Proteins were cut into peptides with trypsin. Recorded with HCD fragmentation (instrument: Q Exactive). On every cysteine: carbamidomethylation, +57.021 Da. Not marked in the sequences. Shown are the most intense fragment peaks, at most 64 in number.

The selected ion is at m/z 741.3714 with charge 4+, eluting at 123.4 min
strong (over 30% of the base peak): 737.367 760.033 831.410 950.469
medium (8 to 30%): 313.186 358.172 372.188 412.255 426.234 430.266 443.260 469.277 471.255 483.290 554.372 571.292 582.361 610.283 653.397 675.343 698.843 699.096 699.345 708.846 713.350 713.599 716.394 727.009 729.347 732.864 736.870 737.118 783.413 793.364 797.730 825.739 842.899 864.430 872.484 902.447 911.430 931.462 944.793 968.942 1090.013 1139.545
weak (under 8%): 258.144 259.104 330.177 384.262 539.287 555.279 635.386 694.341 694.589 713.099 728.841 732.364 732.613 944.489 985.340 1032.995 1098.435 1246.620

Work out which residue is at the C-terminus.
R, that is, arginine.

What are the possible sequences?
IGSNVTIVNKDHVEEADRSDQGFYIR
P(correct): 0.99
Other possibilities: -

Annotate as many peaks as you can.
258.144,b3
259.104,internal-GSN
358.172,internal-NKD
372.188,b4
443.260,a5
471.255,b5
555.279,b6-NH3
571.292,y9++
698.843,y24++++
699.096,y24++++ iso1
699.345,y24++++ iso2
713.099,y25++++
713.350,y25++++ iso1
713.599,y25++++ iso2
727.009,y18+++
728.841,y12++
729.347,y12++ iso1
736.870,prec-H2O++++
737.118,prec-NH3++++
737.367,prec-NH3++++ iso1
760.033,y19+++
783.413,y6
793.364,y13++
797.730,y20+++
831.410,y21+++
842.899,y14++
864.430,y22+++
902.447,y23+++
911.430,y15++
931.462,y24+++
950.469,y25+++
968.942,y16++
1032.995,y17++
1090.013,y18++
1139.545,y19++
1246.620,y21++